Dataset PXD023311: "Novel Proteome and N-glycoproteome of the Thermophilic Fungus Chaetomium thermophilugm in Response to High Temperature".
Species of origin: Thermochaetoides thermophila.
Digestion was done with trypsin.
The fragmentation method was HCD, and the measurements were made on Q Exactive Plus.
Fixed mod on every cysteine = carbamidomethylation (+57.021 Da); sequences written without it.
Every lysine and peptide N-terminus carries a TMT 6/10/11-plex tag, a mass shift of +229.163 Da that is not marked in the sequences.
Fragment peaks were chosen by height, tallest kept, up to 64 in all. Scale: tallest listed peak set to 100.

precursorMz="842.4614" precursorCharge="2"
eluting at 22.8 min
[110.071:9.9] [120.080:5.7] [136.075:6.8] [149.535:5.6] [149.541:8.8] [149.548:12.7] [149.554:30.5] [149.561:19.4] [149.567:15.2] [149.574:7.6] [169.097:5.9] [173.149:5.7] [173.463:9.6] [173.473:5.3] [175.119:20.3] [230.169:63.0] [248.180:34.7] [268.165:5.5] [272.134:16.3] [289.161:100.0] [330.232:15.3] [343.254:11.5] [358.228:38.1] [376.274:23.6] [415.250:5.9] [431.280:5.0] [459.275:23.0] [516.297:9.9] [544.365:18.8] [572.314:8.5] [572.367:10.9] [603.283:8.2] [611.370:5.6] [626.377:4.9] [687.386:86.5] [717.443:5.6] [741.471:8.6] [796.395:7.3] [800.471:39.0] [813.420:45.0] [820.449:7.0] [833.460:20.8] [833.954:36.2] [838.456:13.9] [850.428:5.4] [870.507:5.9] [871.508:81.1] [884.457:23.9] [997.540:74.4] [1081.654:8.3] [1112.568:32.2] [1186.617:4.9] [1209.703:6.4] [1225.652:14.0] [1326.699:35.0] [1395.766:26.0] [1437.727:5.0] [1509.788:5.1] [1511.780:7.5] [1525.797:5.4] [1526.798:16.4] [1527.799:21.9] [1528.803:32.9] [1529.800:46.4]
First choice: QTIDLAPLGAADNR [almost certain]
Modifications: only the fixed ones | Chemical formula: C69[13C]4H123N20[15N]O24 | Error: -4.3 ppm | Share of listed intensity explained: 65% | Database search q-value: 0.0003 | Order taken from the database: P7-L8, G9-A10, A11-D12
Labelled peaks:
y1 175.119
y2 289.161
y6 603.283
y8 813.420
y9 884.457
y10 997.540
y11 1112.568
y12 1225.652
y13 1326.699
b1 358.228
b2 459.275
b4 687.386
b5 800.471
b6 871.508
b10 1209.703
b12 1395.766
y2-NH3 272.134
y8-NH3 796.395
a1 330.232
a2 431.280
a3 544.365
p-H2O++ 833.460
p-NH3++ 833.954
AP internal 169.097
PLG internal 268.165
whole tag 230.169